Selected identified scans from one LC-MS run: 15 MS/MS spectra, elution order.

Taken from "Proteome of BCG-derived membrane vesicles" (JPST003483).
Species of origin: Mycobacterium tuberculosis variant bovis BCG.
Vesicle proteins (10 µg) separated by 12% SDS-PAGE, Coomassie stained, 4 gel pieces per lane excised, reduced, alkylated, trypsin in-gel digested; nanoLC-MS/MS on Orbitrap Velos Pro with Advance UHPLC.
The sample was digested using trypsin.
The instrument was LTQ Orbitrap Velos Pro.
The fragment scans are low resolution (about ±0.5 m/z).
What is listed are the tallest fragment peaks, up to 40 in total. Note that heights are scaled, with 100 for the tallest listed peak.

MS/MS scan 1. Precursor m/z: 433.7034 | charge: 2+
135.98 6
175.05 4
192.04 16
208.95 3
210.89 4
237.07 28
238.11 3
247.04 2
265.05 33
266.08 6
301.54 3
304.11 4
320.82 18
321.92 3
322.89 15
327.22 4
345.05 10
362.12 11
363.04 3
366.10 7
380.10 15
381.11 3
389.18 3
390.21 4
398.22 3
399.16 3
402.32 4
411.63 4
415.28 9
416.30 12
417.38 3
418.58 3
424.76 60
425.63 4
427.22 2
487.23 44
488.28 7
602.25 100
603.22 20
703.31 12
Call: YTDPNTR (0.99)
Ions assigned:
135.98 6 unassigned
175.05 4 y_1
192.04 16 unassigned
208.95 3 unassigned
210.89 4 unassigned
237.07 28 a_2
238.11 3 unassigned
247.04 2 b_2-H2O
265.05 33 b_2
266.08 6 unassigned
301.54 3 unassigned
304.11 4 unassigned
320.82 18 unassigned
321.92 3 unassigned
322.89 15 unassigned
327.22 4 unassigned
345.05 10 unassigned
362.12 11 b_3-H2O
363.04 3 unassigned
366.10 7 unassigned
380.10 15 b_3
381.11 3 b_3 13C
389.18 3 unassigned
390.21 4 y_3
398.22 3 unassigned
399.16 3 unassigned
402.32 4 unassigned
411.63 4 unassigned
415.28 9 unassigned
416.30 12 unassigned
417.38 3 unassigned
418.58 3 unassigned
424.76 60 precursor-H2O++
425.63 4 unassigned
427.22 2 unassigned
487.23 44 y_4
488.28 7 y_4 13C
602.25 100 y_5
603.22 20 y_5 13C
703.31 12 y_6

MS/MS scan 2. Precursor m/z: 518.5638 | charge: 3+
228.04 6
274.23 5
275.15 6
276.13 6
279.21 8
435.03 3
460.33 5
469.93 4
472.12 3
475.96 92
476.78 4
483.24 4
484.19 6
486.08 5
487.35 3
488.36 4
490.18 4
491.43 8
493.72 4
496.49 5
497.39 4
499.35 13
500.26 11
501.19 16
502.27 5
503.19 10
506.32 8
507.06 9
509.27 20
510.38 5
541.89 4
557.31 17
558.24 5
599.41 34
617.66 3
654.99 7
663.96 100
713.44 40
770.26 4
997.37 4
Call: GAVEDDSHADPPSTR (0.99)
Ions assigned:
228.04 6 b_3
274.23 5 unassigned
275.15 6 unassigned
276.13 6 y_2
279.21 8 y_5++
435.03 3 unassigned
460.33 5 y_4
469.93 4 unassigned
472.12 3 b_5
475.96 92 y_13+++
476.78 4 unassigned
483.24 4 unassigned
484.19 6 y_9++
486.08 5 unassigned
487.35 3 unassigned
488.36 4 unassigned
490.18 4 unassigned
491.43 8 unassigned
493.72 4 unassigned
496.49 5 unassigned
497.39 4 unassigned
499.35 13 b_10++
500.26 11 unassigned
501.19 16 unassigned
502.27 5 unassigned
503.19 10 unassigned
506.32 8 unassigned
507.06 9 unassigned
509.27 20 unassigned
510.38 5 unassigned
541.89 4 y_10++
557.31 17 y_5
558.24 5 y_5 13C
599.41 34 y_11++
617.66 3 unassigned
654.99 7 unassigned
663.96 100 y_12++
713.44 40 y_13++
770.26 4 unassigned
997.37 4 b_10

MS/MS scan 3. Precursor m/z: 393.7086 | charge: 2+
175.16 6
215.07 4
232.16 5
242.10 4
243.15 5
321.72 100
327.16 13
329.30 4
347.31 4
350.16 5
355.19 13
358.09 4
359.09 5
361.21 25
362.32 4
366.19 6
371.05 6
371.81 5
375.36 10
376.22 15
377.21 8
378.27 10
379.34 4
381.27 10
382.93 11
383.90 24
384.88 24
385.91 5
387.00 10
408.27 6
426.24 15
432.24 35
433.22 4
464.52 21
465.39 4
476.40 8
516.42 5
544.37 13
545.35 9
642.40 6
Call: SGPLAEGR (0.99)
Ions assigned:
175.16 6 y_1
215.07 4 y_2-NH3
232.16 5 y_2
242.10 4 b_3
243.15 5 unassigned
321.72 100 y_6++
327.16 13 unassigned
329.30 4 unassigned
347.31 4 unassigned
350.16 5 unassigned
355.19 13 b_4
358.09 4 unassigned
359.09 5 unassigned
361.21 25 y_3
362.32 4 y_3 13C
366.19 6 unassigned
371.05 6 unassigned
371.81 5 unassigned
375.36 10 unassigned
376.22 15 unassigned
377.21 8 unassigned
378.27 10 unassigned
379.34 4 unassigned
381.27 10 unassigned
382.93 11 unassigned
383.90 24 unassigned
384.88 24 unassigned
385.91 5 unassigned
387.00 10 unassigned
408.27 6 b_5-H2O
426.24 15 b_5
432.24 35 y_4
433.22 4 y_4 13C
464.52 21 unassigned
465.39 4 unassigned
476.40 8 unassigned
516.42 5 unassigned
544.37 13 unassigned
545.35 9 y_5
642.40 6 y_6

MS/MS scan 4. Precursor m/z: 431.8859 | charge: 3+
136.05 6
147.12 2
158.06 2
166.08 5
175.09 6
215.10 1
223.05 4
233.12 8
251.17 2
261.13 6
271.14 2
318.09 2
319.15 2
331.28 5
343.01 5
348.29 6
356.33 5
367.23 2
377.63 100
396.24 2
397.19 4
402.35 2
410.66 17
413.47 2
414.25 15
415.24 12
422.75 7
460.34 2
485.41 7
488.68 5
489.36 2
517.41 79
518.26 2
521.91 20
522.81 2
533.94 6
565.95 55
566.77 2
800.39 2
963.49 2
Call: YPGGVVM[Oxidation]AGDRR (0.99)
Ions assigned:
136.05 6 unassigned
147.12 2 unassigned
158.06 2 unassigned
166.08 5 y_2++
175.09 6 y_1
215.10 1 unassigned
223.05 4 unassigned
233.12 8 a_2
251.17 2 unassigned
261.13 6 b_2
271.14 2 unassigned
318.09 2 b_3
319.15 2 unassigned
331.28 5 y_2
343.01 5 unassigned
348.29 6 unassigned
356.33 5 unassigned
367.23 2 unassigned
377.63 100 y_11+++
396.24 2 b_8++
397.19 4 unassigned
402.35 2 unassigned
410.66 17 y_7++
413.47 2 unassigned
414.25 15 unassigned
415.24 12 unassigned
422.75 7 unassigned
460.34 2 unassigned
485.41 7 y_4-H2O
488.68 5 y_9++
489.36 2 unassigned
517.41 79 y_10++
518.26 2 unassigned
521.91 20 unassigned
522.81 2 unassigned
533.94 6 unassigned
565.95 55 y_11++
566.77 2 unassigned
800.39 2 unassigned
963.49 2 b_10

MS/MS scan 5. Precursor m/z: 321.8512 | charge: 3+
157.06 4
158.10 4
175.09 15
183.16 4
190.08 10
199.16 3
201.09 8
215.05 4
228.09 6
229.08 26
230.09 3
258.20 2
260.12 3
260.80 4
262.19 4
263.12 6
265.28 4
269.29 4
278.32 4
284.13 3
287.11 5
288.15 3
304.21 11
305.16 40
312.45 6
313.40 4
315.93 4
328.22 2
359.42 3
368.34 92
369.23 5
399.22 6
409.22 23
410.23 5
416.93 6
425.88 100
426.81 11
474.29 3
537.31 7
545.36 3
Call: IDVVQPHR (0.99)
Ions assigned:
157.06 4 unassigned
158.10 4 unassigned
175.09 15 y_1
183.16 4 unassigned
190.08 10 unassigned
199.16 3 unassigned
201.09 8 a_2
215.05 4 unassigned
228.09 6 unassigned
229.08 26 b_2
230.09 3 unassigned
258.20 2 unassigned
260.12 3 unassigned
260.80 4 unassigned
262.19 4 unassigned
263.12 6 unassigned
265.28 4 unassigned
269.29 4 unassigned
278.32 4 unassigned
284.13 3 unassigned
287.11 5 unassigned
288.15 3 unassigned
304.21 11 unassigned
305.16 40 unassigned
312.45 6 unassigned
313.40 4 unassigned
315.93 4 unassigned
328.22 2 b_3
359.42 3 unassigned
368.34 92 y_6++
369.23 5 unassigned
399.22 6 unassigned
409.22 23 y_3
410.23 5 y_3 13C
416.93 6 unassigned
425.88 100 y_7++
426.81 11 unassigned
474.29 3 unassigned
537.31 7 unassigned
545.36 3 unassigned

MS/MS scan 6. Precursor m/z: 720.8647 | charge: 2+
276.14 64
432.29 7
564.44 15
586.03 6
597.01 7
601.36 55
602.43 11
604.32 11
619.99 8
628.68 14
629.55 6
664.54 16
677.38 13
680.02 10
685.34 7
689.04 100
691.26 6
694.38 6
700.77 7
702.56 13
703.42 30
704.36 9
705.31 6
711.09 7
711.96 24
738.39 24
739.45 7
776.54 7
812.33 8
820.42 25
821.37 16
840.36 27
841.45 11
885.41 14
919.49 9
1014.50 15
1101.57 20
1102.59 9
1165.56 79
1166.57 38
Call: IAELEM[Oxidation]HPLDTR (0.99)
Ions assigned:
276.14 64 y_2
432.29 7 unassigned
564.44 15 y_9++
586.03 6 unassigned
597.01 7 unassigned
601.36 55 y_5
602.43 11 y_5 13C
604.32 11 unassigned
619.99 8 y_10-H2O++
628.68 14 y_10++
629.55 6 unassigned
664.54 16 y_11++
677.38 13 unassigned
680.02 10 unassigned
685.34 7 b_6-H2O
689.04 100 unassigned
691.26 6 unassigned
694.38 6 unassigned
700.77 7 unassigned
702.56 13 unassigned
703.42 30 b_6
704.36 9 b_6 13C
705.31 6 unassigned
711.09 7 unassigned
711.96 24 precursor-H2O++
738.39 24 y_6
739.45 7 y_6 13C
776.54 7 unassigned
812.33 8 a_7
820.42 25 unassigned
821.37 16 unassigned
840.36 27 b_7
841.45 11 b_7 13C
885.41 14 y_7
919.49 9 b_8-H2O
1014.50 15 y_8
1101.57 20 unassigned
1102.59 9 unassigned
1165.56 79 b_10
1166.57 38 b_10 13C

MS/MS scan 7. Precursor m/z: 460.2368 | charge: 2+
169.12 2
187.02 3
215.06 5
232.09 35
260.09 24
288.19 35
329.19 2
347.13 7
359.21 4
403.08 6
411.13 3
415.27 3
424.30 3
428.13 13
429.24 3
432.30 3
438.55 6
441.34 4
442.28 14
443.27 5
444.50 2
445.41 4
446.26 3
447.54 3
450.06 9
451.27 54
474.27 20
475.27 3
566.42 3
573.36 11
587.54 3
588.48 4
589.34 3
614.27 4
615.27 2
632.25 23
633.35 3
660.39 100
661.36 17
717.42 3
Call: C[Carbamidomethyl]VSVADLR (0.99)
Ions assigned:
169.12 2 unassigned
187.02 3 unassigned
215.06 5 unassigned
232.09 35 a_2
260.09 24 b_2
288.19 35 y_2
329.19 2 b_3-H2O
347.13 7 b_3
359.21 4 unassigned
403.08 6 y_3
411.13 3 unassigned
415.27 3 unassigned
424.30 3 unassigned
428.13 13 b_4-H2O
429.24 3 b_4-H2O 13C
432.30 3 unassigned
438.55 6 unassigned
441.34 4 unassigned
442.28 14 unassigned
443.27 5 unassigned
444.50 2 unassigned
445.41 4 unassigned
446.26 3 unassigned
447.54 3 unassigned
450.06 9 unassigned
451.27 54 precursor-H2O++
474.27 20 y_4
475.27 3 y_4 13C
566.42 3 unassigned
573.36 11 y_5
587.54 3 unassigned
588.48 4 unassigned
589.34 3 unassigned
614.27 4 b_6-H2O
615.27 2 unassigned
632.25 23 b_6
633.35 3 b_6 13C
660.39 100 y_6
661.36 17 y_6 13C
717.42 3 unassigned

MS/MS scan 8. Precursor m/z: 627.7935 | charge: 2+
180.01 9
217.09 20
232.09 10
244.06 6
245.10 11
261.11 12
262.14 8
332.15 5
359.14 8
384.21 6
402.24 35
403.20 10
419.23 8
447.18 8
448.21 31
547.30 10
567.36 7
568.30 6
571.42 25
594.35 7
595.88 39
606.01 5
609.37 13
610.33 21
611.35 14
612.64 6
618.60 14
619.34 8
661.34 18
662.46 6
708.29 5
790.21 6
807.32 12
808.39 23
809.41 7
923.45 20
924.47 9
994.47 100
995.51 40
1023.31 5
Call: IM[Oxidation]ADFNVTDGR (0.99)
Ions assigned:
180.01 9 unassigned
217.09 20 unassigned
232.09 10 y_2
244.06 6 b_2-NH3
245.10 11 unassigned
261.11 12 b_2
262.14 8 unassigned
332.15 5 b_3
359.14 8 unassigned
384.21 6 unassigned
402.24 35 unassigned
403.20 10 unassigned
419.23 8 a_4
447.18 8 b_4
448.21 31 y_4
547.30 10 y_5
567.36 7 unassigned
568.30 6 unassigned
571.42 25 y_10++
594.35 7 b_5
595.88 39 unassigned
606.01 5 unassigned
609.37 13 unassigned
610.33 21 unassigned
611.35 14 unassigned
612.64 6 unassigned
618.60 14 precursor-H2O++
619.34 8 unassigned
661.34 18 y_6
662.46 6 y_6 13C
708.29 5 b_6
790.21 6 unassigned
807.32 12 b_7
808.39 23 y_7
809.41 7 y_7 13C
923.45 20 y_8
924.47 9 y_8 13C
994.47 100 y_9
995.51 40 y_9 13C
1023.31 5 b_9

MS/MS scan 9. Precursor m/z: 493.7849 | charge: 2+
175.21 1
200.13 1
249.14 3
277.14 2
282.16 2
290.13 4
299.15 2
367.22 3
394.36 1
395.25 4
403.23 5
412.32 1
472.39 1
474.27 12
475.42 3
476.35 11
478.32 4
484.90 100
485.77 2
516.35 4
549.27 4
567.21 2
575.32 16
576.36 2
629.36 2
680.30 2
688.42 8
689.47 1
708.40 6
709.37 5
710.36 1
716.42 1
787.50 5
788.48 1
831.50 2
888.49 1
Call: QAVLTALDR (0.99)
Ions assigned:
175.21 1 unassigned
200.13 1 unassigned
249.14 3 unassigned
277.14 2 unassigned
282.16 2 b_3-NH3
290.13 4 y_2
299.15 2 b_3
367.22 3 unassigned
394.36 1 unassigned
395.25 4 b_4-NH3
403.23 5 y_3
412.32 1 unassigned
472.39 1 unassigned
474.27 12 y_4
475.42 3 y_4 13C
476.35 11 unassigned
478.32 4 unassigned
484.90 100 precursor-H2O++
485.77 2 unassigned
516.35 4 unassigned
549.27 4 unassigned
567.21 2 unassigned
575.32 16 y_5
576.36 2 y_5 13C
629.36 2 unassigned
680.30 2 b_7-NH3
688.42 8 y_6
689.47 1 y_6 13C
708.40 6 unassigned
709.37 5 unassigned
710.36 1 unassigned
716.42 1 unassigned
787.50 5 y_7
788.48 1 y_7 13C
831.50 2 unassigned
888.49 1 unassigned

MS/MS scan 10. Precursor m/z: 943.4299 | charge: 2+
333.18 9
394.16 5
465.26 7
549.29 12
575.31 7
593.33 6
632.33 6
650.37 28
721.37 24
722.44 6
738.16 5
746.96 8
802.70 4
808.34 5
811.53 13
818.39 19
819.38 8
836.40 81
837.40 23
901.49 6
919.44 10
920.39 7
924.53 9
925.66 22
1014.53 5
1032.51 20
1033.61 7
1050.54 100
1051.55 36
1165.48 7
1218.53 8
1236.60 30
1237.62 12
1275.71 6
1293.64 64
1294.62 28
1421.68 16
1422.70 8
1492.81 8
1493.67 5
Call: TYEAQGWTIDATTDGTR (0.99)
Ions assigned:
333.18 9 y_3
394.16 5 b_3
465.26 7 b_4
549.29 12 y_5
575.31 7 b_5-H2O
593.33 6 b_5
632.33 6 unassigned
650.37 28 y_6 or b_6
721.37 24 y_7
722.44 6 y_7 13C
738.16 5 unassigned
746.96 8 y_14++
802.70 4 unassigned
808.34 5 a_7
811.53 13 y_15++
818.39 19 b_7-H2O
819.38 8 unassigned
836.40 81 y_8 or b_7
837.40 23 unassigned
901.49 6 unassigned
919.44 10 b_8-H2O
920.39 7 unassigned
924.53 9 unassigned
925.66 22 unassigned
1014.53 5 unassigned
1032.51 20 b_9-H2O or y_10-H2O
1033.61 7 unassigned
1050.54 100 y_10
1051.55 36 y_10 13C
1165.48 7 b_10
1218.53 8 unassigned
1236.60 30 y_11 or b_11
1237.62 12 unassigned
1275.71 6 y_12-H2O
1293.64 64 y_12
1294.62 28 y_12 13C
1421.68 16 y_13
1422.70 8 y_13 13C
1492.81 8 y_14
1493.67 5 y_14 13C

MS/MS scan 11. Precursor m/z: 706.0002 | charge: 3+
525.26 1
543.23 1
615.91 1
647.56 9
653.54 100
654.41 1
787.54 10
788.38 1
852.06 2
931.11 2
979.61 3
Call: SAPGTEPFVPDFDTGAHSQR (0.90)
Ions assigned:
525.26 1 unassigned
543.23 1 unassigned
615.91 1 unassigned
647.56 9 y_18-H2O+++
653.54 100 y_18+++
654.41 1 unassigned
787.54 10 y_14++ or b_8
788.38 1 unassigned
852.06 2 unassigned
931.11 2 unassigned
979.61 3 y_18++

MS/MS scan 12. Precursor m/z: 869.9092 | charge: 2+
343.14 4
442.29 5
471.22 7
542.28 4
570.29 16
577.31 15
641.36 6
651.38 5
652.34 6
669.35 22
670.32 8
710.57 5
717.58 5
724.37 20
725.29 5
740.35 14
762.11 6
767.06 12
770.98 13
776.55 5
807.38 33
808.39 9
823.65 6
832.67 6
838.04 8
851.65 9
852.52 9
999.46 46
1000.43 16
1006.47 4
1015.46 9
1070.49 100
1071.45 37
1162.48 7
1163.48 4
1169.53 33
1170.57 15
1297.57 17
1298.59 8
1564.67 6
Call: VVDGAQVAQFM[Oxidation]C[Carbamidomethyl]ELR (0.90)
Ions assigned:
343.14 4 a_4
442.29 5 b_5
471.22 7 unassigned
542.28 4 a_6
570.29 16 b_6
577.31 15 y_4
641.36 6 a_7
651.38 5 b_7-H2O
652.34 6 b_7-NH3
669.35 22 b_7
670.32 8 b_7 13C
710.57 5 unassigned
717.58 5 unassigned
724.37 20 y_5
725.29 5 y_5 13C
740.35 14 b_8
762.11 6 unassigned
767.06 12 unassigned
770.98 13 y_13++
776.55 5 unassigned
807.38 33 unassigned
808.39 9 unassigned
823.65 6 unassigned
832.67 6 unassigned
838.04 8 unassigned
851.65 9 unassigned
852.52 9 unassigned
999.46 46 y_7
1000.43 16 y_7 13C
1006.47 4 unassigned
1015.46 9 b_10
1070.49 100 y_8
1071.45 37 y_8 13C
1162.48 7 b_11
1163.48 4 b_11 13C
1169.53 33 y_9
1170.57 15 y_9 13C
1297.57 17 y_10
1298.59 8 y_10 13C
1564.67 6 b_14

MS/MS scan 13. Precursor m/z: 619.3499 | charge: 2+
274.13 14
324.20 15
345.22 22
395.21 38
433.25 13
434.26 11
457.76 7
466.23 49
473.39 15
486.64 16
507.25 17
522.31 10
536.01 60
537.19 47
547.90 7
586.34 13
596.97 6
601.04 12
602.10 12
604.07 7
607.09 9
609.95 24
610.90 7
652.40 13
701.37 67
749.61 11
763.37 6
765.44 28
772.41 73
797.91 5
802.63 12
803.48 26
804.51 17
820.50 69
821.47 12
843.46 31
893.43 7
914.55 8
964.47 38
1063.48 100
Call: [Gln->pyro-Glu]-QIVAAADLQAVR (0.99)
Ions assigned:
274.13 14 y_2
324.20 15 b_3
345.22 22 y_3
395.21 38 b_4
433.25 13 unassigned
434.26 11 unassigned
457.76 7 y_9++
466.23 49 b_5
473.39 15 y_4
486.64 16 unassigned
507.25 17 y_10++
522.31 10 unassigned
536.01 60 unassigned
537.19 47 unassigned
547.90 7 unassigned
586.34 13 y_5
596.97 6 unassigned
601.04 12 unassigned
602.10 12 unassigned
604.07 7 unassigned
607.09 9 unassigned
609.95 24 unassigned
610.90 7 unassigned
652.40 13 b_7
701.37 67 y_6
749.61 11 unassigned
763.37 6 unassigned
765.44 28 b_8
772.41 73 y_7
797.91 5 unassigned
802.63 12 unassigned
803.48 26 unassigned
804.51 17 unassigned
820.50 69 unassigned
821.47 12 unassigned
843.46 31 y_8
893.43 7 b_9
914.55 8 y_9
964.47 38 b_10
1063.48 100 b_11

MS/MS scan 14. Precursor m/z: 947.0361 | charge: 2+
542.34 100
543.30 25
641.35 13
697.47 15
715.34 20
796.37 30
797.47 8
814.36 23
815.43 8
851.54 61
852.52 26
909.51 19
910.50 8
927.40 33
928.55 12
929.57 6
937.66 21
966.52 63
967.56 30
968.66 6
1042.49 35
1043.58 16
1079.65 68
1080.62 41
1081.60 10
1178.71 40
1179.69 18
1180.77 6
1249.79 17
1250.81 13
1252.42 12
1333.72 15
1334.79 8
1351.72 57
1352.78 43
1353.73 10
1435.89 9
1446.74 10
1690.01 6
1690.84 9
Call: VSGTIDAAVIDPIVPQLGK (0.99)
Ions assigned:
542.34 100 y_5
543.30 25 y_5 13C
641.35 13 y_6
697.47 15 b_8-H2O
715.34 20 b_8
796.37 30 b_9-H2O
797.47 8 b_9-H2O 13C
814.36 23 b_9
815.43 8 b_9 13C
851.54 61 y_8
852.52 26 y_8 13C
909.51 19 b_10-H2O
910.50 8 unassigned
927.40 33 b_10
928.55 12 b_10 13C
929.57 6 unassigned
937.66 21 unassigned
966.52 63 y_9
967.56 30 y_9 13C
968.66 6 unassigned
1042.49 35 b_11
1043.58 16 b_11 13C
1079.65 68 y_10
1080.62 41 y_10 13C
1081.60 10 unassigned
1178.71 40 y_11
1179.69 18 y_11 13C
1180.77 6 unassigned
1249.79 17 y_12
1250.81 13 y_12 13C
1252.42 12 unassigned
1333.72 15 b_14-H2O
1334.79 8 b_14-H2O 13C
1351.72 57 b_14
1352.78 43 b_14 13C
1353.73 10 unassigned
1435.89 9 y_14
1446.74 10 unassigned
1690.01 6 unassigned
1690.84 9 unassigned

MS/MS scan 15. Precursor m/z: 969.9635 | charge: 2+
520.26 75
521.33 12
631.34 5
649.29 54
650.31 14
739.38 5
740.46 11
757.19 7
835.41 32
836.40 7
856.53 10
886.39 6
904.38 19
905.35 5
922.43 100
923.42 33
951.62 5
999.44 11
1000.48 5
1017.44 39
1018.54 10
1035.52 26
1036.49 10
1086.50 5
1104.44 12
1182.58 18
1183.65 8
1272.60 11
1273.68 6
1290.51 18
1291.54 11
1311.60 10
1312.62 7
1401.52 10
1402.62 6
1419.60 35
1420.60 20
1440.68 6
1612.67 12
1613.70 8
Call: GGIVGDEEFISWEPFTR (0.99)
Ions assigned:
520.26 75 y_4
521.33 12 y_4 13C
631.34 5 y_5-H2O
649.29 54 y_5
650.31 14 y_5 13C
739.38 5 b_8-H2O
740.46 11 unassigned
757.19 7 b_8
835.41 32 y_6
836.40 7 y_6 13C
856.53 10 y_14++
886.39 6 b_9-H2O
904.38 19 b_9
905.35 5 unassigned
922.43 100 y_7
923.42 33 y_7 13C
951.62 5 unassigned
999.44 11 b_10-H2O
1000.48 5 b_10-H2O 13C
1017.44 39 b_10
1018.54 10 b_10 13C
1035.52 26 y_8
1036.49 10 y_8 13C
1086.50 5 b_11-H2O
1104.44 12 b_11
1182.58 18 y_9
1183.65 8 y_9 13C
1272.60 11 b_12-H2O
1273.68 6 b_12-H2O 13C
1290.51 18 b_12
1291.54 11 b_12 13C
1311.60 10 y_10
1312.62 7 y_10 13C
1401.52 10 b_13-H2O
1402.62 6 unassigned
1419.60 35 b_13
1420.60 20 b_13 13C
1440.68 6 y_11
1612.67 12 y_13
1613.70 8 y_13 13C